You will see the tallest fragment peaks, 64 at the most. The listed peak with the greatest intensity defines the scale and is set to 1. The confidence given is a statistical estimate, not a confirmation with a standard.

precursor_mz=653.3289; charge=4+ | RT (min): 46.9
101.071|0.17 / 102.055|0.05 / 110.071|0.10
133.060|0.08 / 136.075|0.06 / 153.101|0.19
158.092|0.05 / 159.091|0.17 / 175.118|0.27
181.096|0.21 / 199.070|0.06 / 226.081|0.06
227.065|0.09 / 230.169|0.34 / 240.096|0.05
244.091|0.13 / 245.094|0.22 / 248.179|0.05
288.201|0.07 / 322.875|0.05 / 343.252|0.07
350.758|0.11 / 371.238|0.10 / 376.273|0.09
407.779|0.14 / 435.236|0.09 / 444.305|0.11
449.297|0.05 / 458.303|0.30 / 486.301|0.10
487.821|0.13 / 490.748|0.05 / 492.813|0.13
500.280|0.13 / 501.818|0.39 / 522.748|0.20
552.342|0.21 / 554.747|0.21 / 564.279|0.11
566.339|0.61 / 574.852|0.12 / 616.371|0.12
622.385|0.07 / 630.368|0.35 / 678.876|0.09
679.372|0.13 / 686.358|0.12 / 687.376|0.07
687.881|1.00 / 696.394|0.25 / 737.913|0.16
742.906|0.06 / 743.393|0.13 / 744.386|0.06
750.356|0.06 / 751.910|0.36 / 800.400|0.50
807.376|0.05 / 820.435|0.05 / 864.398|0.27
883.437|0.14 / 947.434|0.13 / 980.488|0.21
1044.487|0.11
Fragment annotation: 101.071 = imm(Q), 102.055 = imm(E), 158.092 = y1-NH3, 159.091 = imm(W), 175.118 = y1, 230.169 = tag ion, 244.091 = internal QD, 245.094 = internal PM(+15.99), 288.201 = y2, 343.252 = b1, 350.758 = b2++, 371.238 = y3-CH4SO, 407.779 = b3++, 435.236 = y3, 449.297 = b4-H2O++, 458.303 = b4++, 492.813 = b5-H2O++, 500.280 = y4-CH4SO, 501.818 = b5++, 522.748 = y9-CH4SO++, 554.747 = y9++, 564.279 = y4, 566.339 = b6++, 630.368 = b7++, 678.876 = b8-H2O++, 679.372 = b8-NH3++, 686.358 = y5-CH4SO, 687.881 = b8++, 742.906 = b9-H2O++, 743.393 = b9-NH3++, 750.356 = y5, 751.910 = b9++, 800.400 = y7-CH4SO, 807.376 = y6, 864.398 = y7, 947.434 = y8-CH4SO, 1044.487 = y9-CH4SO
Rank 1: (+229.16)-LK(+229.16)NTSEQDQPM(+15.99)GGWEM(+15.99)IR (0.99)
PTMs: a TMT 6/10/11-plex tag on the N-terminus, a TMT 6/10/11-plex tag on K2, oxidation on M11 and oxidation on M16; Calculated monoisotopic mass: 2609.2984 Da; Intensity explained: 72%; Backbone bonds with an ion: 16 of 17; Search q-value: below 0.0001; Order not shown by the fragments: P10-M11

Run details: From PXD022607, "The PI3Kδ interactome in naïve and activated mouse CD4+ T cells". This one is from Mus musculus. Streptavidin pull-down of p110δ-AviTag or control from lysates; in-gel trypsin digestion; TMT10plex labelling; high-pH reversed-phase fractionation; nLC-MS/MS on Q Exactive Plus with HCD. Sample conditions: material: CD4+ T cell blasts; extract: streptavidin affinity purification; mixed: p110δ-AviTag vs control pull-down, unstimulated vs TCR-stimulated. The peptides come from proteins digested with trypsin. Fragmentation: HCD; instrument: Q Exactive Plus.